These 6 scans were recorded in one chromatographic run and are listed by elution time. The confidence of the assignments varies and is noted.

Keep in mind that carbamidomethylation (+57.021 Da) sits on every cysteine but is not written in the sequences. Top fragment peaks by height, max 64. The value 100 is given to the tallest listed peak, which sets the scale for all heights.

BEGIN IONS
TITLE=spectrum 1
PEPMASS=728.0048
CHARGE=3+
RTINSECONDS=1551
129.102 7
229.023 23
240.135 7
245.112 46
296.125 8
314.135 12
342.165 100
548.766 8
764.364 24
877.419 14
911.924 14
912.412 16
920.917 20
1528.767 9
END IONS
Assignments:
y2	245.112
y3	342.165
b13++	764.364
b15++	877.419
b16++	920.917
b2-H2O	240.135
b16-H2O++	911.924
b16-NH3++	912.412
int(PES-H2O)	296.125
int(PES)	314.135
Call: KEKTPSPKEEDEEPESPPE
Est. probability: 60%

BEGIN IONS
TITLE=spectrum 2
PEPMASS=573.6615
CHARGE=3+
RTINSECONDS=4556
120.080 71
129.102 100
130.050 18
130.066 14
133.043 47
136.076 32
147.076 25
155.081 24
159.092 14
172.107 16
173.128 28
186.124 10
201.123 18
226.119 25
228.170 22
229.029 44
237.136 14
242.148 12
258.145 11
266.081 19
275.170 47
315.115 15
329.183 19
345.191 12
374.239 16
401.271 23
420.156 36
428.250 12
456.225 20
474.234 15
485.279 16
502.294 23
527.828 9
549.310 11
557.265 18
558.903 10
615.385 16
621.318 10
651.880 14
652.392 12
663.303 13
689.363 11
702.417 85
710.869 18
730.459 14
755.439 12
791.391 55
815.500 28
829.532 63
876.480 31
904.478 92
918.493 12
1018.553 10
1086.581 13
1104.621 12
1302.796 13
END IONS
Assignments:
y1	147.076
y2	275.170
y3	374.239
y4	502.294
y5	615.385
y6	702.417
y7	815.500
b7	791.391
b8	904.478
y1-NH3	130.050
y2-NH3	258.145
y4-NH3	485.279
b10-H2O	1086.581
a8	876.480
int(SLQ)	329.183
int(SLQV)	428.250
immonium Y	136.076
Call: KIYVDDGLISLQVKQ
Est. probability: 99%
Modified residues: none
Elemental formula: C78H131N19O24
Bonds covered: 8 of 14
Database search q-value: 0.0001

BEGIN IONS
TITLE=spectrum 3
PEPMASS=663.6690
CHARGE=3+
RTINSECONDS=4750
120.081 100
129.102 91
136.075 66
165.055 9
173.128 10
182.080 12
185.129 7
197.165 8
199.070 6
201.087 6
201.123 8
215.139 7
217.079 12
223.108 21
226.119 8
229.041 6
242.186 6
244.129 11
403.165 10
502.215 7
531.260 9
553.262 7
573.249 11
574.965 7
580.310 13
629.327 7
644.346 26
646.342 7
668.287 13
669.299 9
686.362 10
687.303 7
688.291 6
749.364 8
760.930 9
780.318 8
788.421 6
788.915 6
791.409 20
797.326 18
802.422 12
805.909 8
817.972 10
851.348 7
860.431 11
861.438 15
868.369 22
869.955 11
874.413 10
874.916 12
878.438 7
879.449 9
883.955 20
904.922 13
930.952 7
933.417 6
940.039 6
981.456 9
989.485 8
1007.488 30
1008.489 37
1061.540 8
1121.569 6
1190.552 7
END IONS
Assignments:
y2	223.108
y7	933.417
y8++	531.260
y9	1190.552
y14++	874.413
y15++	930.952
b2	242.186
b13++	802.422
b14++	883.955
immonium F	120.081
immonium Y	136.075
y14++ 13C	874.916
Call: KLTVEDLEKERDFYFG
Est. probability: 99%
Modified residues: none
Elemental formula: C91H137N21O29
Bonds covered: 7 of 15
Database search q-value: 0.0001
Probably mixed in: KCLELFSELAEDKENY, 3+, precursor 663.31. Ions: y1 182.080, y4 553.262, b5 644.346, y5 668.287, b6 791.409, y7 868.369, y8 981.456, b8 1007.488

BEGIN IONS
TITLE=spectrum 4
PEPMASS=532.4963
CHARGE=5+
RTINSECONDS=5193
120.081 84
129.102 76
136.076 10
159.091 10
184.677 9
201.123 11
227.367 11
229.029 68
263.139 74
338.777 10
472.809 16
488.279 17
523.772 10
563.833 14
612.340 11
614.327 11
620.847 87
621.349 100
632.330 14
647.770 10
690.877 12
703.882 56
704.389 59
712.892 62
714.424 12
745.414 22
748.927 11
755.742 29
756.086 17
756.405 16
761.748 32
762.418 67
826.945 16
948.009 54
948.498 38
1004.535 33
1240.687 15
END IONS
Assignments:
y2	263.139
b10	1240.687
b10++	620.847
b12++	712.892
b13++	762.418
b16+++	632.330
b17++	1004.535
b19+++	761.748
b10-NH3++	612.340
b12-H2O++	703.882
immonium F	120.081
immonium W	159.091
b10++ 13C	621.349
b12-H2O++ 13C	704.389
Call: KRLIGRTWNDPSVQQDIKFLPF
Est. probability: 90%
Modified residues: none
Elemental formula: C123H192N34O32
Bonds covered: 7 of 21
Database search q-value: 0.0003

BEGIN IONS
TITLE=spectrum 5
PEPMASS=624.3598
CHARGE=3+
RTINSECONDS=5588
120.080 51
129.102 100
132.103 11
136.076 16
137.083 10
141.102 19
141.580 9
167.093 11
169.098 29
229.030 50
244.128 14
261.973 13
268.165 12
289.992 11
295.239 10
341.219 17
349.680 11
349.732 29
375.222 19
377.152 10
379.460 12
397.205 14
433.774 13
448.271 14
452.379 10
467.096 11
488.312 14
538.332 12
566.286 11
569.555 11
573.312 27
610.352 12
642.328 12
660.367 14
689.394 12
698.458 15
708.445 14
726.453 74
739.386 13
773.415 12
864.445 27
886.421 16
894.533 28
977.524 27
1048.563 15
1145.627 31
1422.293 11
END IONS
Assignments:
y1	132.103
y3	375.222
y4	488.312
y7	864.445
y8	977.524
y9	1048.563
y10	1145.627
y10++	573.312
b7	726.453
b9	894.533
b2-NH3	169.098
b3-H2O++	141.102
b5-H2O	538.332
b7-H2O	708.445
a7	698.458
int(DK)	244.128
int(GIP)	268.165
int(EGIP)	397.205
immonium F	120.080
Call: KGLKEGIPALDNFLDKL
Est. probability: 90%
Modified residues: none
Elemental formula: C86H143N21O25
Bonds covered: 7 of 16
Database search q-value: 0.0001

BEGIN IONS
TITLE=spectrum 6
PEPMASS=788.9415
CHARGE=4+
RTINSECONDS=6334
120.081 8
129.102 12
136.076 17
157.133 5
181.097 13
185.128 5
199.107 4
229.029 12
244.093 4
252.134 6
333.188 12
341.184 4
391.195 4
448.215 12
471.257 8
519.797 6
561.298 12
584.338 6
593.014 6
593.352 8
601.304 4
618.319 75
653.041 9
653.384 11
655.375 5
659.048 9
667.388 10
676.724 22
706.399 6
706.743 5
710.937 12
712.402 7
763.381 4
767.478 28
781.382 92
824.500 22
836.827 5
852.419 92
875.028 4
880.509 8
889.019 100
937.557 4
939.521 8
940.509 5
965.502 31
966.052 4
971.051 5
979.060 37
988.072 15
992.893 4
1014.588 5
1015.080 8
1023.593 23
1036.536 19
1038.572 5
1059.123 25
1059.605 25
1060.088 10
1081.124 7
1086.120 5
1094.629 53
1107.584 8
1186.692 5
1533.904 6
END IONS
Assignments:
y3	333.188
y4	448.215
y5	561.298
y6	618.319
y7	781.382
y7++	391.195
y8	852.419
y9	965.502
y10	1036.536
y11	1107.584
b5	471.257
b6	584.338
b7	655.375
b8	712.402
b10	939.521
b11++	519.797
b14++	710.937
b15++	767.478
b16++	824.500
b17++	889.019
b17+++	593.014
b18++	937.557
b19++	988.072
b19+++	659.048
b20++	1023.593
b21++	1059.123
b21+++	706.399
b22++	1094.629
b24++	1186.692
b29+++	992.893
y6-NH3	601.304
y7-H2O	763.381
b17-NH3++	880.509
b19-H2O++	979.060
b20-H2O++	1014.588
b20-NH3++	1015.080
b22-NH3++	1086.120
int(IA-CO)	157.133
int(PT-H2O)	181.097
int(IA)	185.128
int(PT)	199.107
int(NE)	244.093
int(PTAA)	341.184
immonium Y	136.076
b17+++ 13C	593.352
Call: KDAGVIAGLNVLRIINEPTAAAIAYGLDRTG
Est. probability: 99%
Modified residues: none
Elemental formula: C139H234N40O43
Bonds covered: 22 of 30
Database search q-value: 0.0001

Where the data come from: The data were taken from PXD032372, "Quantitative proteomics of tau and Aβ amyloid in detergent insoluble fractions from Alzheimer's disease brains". The sample under study is from Homo sapiens. Conditions of this sample: material: frontal cortex; clinical group: Alzheimer's disease. The protease here was Lys-N. Setup: Orbitrap Eclipse, HCD.